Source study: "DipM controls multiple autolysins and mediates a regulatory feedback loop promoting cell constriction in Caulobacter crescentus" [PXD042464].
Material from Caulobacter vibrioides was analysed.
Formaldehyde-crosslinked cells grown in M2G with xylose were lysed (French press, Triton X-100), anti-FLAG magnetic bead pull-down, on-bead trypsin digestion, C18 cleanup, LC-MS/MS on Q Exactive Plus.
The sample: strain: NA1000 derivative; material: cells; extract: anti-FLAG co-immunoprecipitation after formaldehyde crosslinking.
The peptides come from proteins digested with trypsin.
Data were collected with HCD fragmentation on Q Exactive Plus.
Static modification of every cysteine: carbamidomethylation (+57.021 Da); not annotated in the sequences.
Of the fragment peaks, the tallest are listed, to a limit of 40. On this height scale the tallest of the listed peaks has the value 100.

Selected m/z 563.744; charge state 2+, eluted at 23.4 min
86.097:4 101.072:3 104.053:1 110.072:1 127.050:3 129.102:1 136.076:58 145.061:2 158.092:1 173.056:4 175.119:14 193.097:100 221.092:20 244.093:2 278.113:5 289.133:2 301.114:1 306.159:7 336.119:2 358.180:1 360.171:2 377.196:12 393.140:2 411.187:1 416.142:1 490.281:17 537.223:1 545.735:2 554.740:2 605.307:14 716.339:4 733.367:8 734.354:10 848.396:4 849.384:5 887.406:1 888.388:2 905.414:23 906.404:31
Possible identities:
1. GYGDQ(deam)DLAMR | 65%
2. GYGDQDLAMR with an M+1 precursor | 30%
Marked peaks, assuming the first:
86.097 L/I immonium
104.053 M immonium
136.076 Y immonium
145.061 GD-28 internal
158.092 y1-17
173.056 GD internal
175.119 y1
193.097 a2
221.092 b2
278.113 b3
289.133 y2-17
306.159 y2
336.119 YGD internal
360.171 y3-17
377.196 y3
393.140 b4
490.281 y4
554.740 p-18(2+)
605.307 y5
716.339 y6-18
734.354 y6
849.384 y7
888.388 y8-18
906.404 y8